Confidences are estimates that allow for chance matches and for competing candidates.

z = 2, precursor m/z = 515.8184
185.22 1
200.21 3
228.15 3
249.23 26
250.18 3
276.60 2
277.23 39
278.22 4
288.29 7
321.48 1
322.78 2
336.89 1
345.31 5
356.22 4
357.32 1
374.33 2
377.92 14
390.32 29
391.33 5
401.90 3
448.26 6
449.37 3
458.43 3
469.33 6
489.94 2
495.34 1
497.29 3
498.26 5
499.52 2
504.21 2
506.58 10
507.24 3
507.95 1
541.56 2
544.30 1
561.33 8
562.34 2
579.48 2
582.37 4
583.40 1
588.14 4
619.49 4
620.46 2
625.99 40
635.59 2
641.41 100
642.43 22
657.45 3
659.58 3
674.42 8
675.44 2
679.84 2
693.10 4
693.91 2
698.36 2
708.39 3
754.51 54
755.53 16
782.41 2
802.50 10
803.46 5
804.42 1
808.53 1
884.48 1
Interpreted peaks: 249.23 is a2; 277.23 is b2; 356.22 is y3-18; 377.92 is y7^2; 390.32 is b3; 391.33 is b3+i; 469.33 is b4-18; 506.58 is prec-18^2; 641.41 is y6; 642.43 is y6+i; 657.45 is b6; 754.51 is y7; 755.53 is y7+i
Candidate: YLLPAVLNK
ID confidence: high, 95%
Modified residues: none | Monoisotopic mass: 1029.6223 Da | Share of listed intensity explained: 64%

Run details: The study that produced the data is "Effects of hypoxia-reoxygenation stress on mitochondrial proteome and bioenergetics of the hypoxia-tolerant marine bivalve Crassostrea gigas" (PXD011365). Source species: Magallana gigas. Experimental condition: material: gill mitochondria; extract: phosphoprotein-enriched mitochondrial proteins. Enzyme used for proteolysis: trypsin. Fragments were measured at unit resolution, so match them within 0.5 m/z.